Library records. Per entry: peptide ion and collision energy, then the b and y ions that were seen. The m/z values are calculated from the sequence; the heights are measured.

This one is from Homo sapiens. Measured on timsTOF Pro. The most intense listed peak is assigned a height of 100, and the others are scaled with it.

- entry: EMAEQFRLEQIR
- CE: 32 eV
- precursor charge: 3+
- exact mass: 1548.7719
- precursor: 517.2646
# peak_mz,relative abundance,Annotation
446.7027,4,b7^2
545.3118,49,y8^2
609.8331,100,y9^2
645.3517,48,y10^2
658.3882,20,y5
710.8719,42,y11^2

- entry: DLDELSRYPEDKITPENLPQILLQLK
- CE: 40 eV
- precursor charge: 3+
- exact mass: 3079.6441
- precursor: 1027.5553
# peak_mz,relative abundance,Annotation
388.2554,71,y3
501.3395,39,y4
703.4243,71,y12^2
727.5076,34,y6
787.8885,58,b13^2
829.4050,46,b7
838.4123,72,b14^2
874.5377,100,y15^2
951.4600,100,b16^2
952.6190,33,y8
992.4683,66,b8
1065.0234,98,b18^2
1065.7030,48,y9
1126.6305,60,y19^2
1177.5791,65,b20^2
1218.5637,42,b10
1333.5907,53,b11
1405.8413,42,y12
1461.6857,26,b12

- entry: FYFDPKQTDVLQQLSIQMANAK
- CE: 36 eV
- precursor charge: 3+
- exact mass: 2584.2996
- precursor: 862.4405
# peak_mz,relative abundance,Annotation
311.1390,57,b2
332.1928,65,y3
458.2074,42,b3
488.2682,63,y9^2
534.2704,100,y5
552.2975,49,y10^2
571.7613,84,b9^2
573.2344,60,b4
616.3268,60,y11^2
662.3290,46,y6
670.2872,43,b5
672.8688,97,y12^2
677.8375,84,b11^2
741.8668,34,b12^2
775.4131,82,y7
798.3821,63,b6
805.8961,84,b13^2
862.4381,62,b14^2
862.4451,82,y8
975.5292,58,y9
1064.5570,49,y19^2
1103.5878,39,y10
1142.5153,50,b9
1231.6464,37,y11
1241.5837,25,b10
1482.7263,32,b12

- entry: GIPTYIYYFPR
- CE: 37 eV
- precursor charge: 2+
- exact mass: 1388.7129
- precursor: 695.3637
# peak_mz,relative abundance,Annotation
419.2401,46,y3
582.3035,70,y4
745.3668,8,y5
858.4509,100,y6
1021.5142,38,y7
1122.5619,45,y8
1219.6146,39,y9

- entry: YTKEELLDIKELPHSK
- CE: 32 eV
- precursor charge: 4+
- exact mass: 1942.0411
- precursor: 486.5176
# peak_mz,relative abundance,Annotation
371.2037,48,y3
468.2565,100,y4
476.2847,56,y8^2
522.2559,42,b4
581.3406,65,y5
651.2985,49,b5
710.3832,49,y6
711.4036,48,y12^2
838.4781,72,y7
951.5622,53,y8
1421.7998,7,y12

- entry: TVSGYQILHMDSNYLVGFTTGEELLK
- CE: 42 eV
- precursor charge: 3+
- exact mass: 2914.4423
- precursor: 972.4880
# peak_mz,relative abundance,Annotation
373.2809,53,y3
508.2402,84,b5
597.3243,100,y11^2
688.3876,64,y6
723.8377,87,b13^2
789.4352,53,y7
805.3694,51,b14^2
890.4829,39,y8
1037.5514,47,y9
1094.5729,49,y10
1193.6412,77,y11
1306.7253,21,y12
1314.6543,43,y23^2

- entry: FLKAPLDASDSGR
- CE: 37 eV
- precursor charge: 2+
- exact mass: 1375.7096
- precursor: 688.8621
# peak_mz,relative abundance,Annotation
389.2547,38,b3
460.2918,21,b4
592.2686,34,y6
707.2955,75,y7
785.4556,100,b7
820.3795,73,y8
917.4323,63,y9
988.4694,64,y10

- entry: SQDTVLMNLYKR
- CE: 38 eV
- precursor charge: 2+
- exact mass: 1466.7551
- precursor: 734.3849
# peak_mz,relative abundance,Annotation
331.1248,59,b3
432.1725,59,b4
466.2773,81,y3
644.3250,51,b6
693.4042,62,y5
824.4447,49,y6
889.4084,100,b8
937.5288,35,y7
1036.5972,28,y8
1137.6449,76,y9
1252.6719,45,y10

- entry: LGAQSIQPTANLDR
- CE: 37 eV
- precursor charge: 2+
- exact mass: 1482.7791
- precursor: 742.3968
# peak_mz,relative abundance,Annotation
370.2085,49,b4
517.2729,100,y4
698.3832,39,b7
786.4105,41,y7
896.4836,39,b9
914.4690,77,y8
1027.5531,24,y9
1114.5851,18,y10

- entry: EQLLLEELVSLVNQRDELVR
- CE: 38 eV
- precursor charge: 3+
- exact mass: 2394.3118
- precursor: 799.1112
# peak_mz,relative abundance,Annotation
371.1925,50,b3
484.2766,16,b4
597.3607,61,b5
664.8677,84,y11^2
726.4033,43,b6
770.9439,100,y13^2
835.4652,64,y14^2
899.9865,58,y15^2
956.5286,86,y16^2
1013.0706,29,y17^2
1069.6127,95,y18^2
1133.6418,65,y19^2

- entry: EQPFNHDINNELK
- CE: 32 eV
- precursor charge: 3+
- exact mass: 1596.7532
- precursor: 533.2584
# peak_mz,relative abundance,Annotation
502.2296,44,b4
503.2824,100,y4
616.2725,74,b5
670.8333,79,y11^2
868.3584,45,b7

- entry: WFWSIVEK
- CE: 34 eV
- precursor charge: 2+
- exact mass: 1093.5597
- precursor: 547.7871
# peak_mz,relative abundance,Annotation
276.1554,100,y2
334.1550,77,b2
375.2238,95,y3
488.3079,69,y4
575.3399,63,y5
761.4192,49,y6
908.4876,44,y7